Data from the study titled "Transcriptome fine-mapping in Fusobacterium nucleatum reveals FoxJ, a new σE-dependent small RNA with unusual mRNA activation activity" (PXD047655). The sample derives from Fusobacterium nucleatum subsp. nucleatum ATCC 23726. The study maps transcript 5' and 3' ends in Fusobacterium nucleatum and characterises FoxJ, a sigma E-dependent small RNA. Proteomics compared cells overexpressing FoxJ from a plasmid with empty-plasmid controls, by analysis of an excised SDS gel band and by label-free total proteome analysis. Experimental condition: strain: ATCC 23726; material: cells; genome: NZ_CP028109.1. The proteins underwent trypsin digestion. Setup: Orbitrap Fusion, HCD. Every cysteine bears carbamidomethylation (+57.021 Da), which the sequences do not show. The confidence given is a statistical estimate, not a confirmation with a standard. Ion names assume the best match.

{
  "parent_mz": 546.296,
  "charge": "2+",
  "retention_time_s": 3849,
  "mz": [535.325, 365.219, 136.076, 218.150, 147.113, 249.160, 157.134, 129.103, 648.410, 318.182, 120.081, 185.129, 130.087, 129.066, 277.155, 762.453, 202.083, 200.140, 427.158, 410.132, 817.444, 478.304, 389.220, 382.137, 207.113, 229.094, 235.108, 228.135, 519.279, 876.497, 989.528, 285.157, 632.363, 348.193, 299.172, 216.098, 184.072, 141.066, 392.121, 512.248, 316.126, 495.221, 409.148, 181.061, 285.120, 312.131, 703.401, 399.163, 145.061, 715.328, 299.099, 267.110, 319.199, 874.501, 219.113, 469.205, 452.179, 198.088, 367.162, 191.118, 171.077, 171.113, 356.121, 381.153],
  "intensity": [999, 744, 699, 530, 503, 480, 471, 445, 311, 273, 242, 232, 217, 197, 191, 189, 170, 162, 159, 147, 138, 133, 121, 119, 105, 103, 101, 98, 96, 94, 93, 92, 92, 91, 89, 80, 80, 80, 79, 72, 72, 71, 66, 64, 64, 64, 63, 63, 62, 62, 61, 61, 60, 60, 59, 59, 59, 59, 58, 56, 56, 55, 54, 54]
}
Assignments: imm F (120.081), b2 (129.066), y1-H2O (129.103), y1-NH3 (130.087), internal GS (145.061), y1 (147.113), internal IG (171.113), internal SN-H2O (184.072), internal FA-CO (191.118), b3-H2O (198.088), y2-H2O (200.140), internal SN (202.083), b3 (216.098), y2 (218.150), internal FA (219.113), internal NI (228.135), internal NN (229.094), internal NIG (285.157), b4-H2O (312.131), internal SNN (316.126), internal GIF (318.182), y3-NH3 (348.193), y3 (365.219), internal GIFA (389.220), b5-NH3 (427.158), y4 (478.304), y5 (535.325), y6 (648.410), y7 (762.453), y8 (876.497)
Best match: AGSNNIGIFAK (prob. 99%)
PTMs: none | Calculated monoisotopic mass: 1090.5771 Da | Explained intensity: 60% | Bond coverage: 9 of 10 | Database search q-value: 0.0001 | Source protein: Outer membrane autotransporter barrel domain protein (HMPREF0397_1639, D5REK4) | Protein positions: 666-676 | Taxon: Fusobacterium nucleatum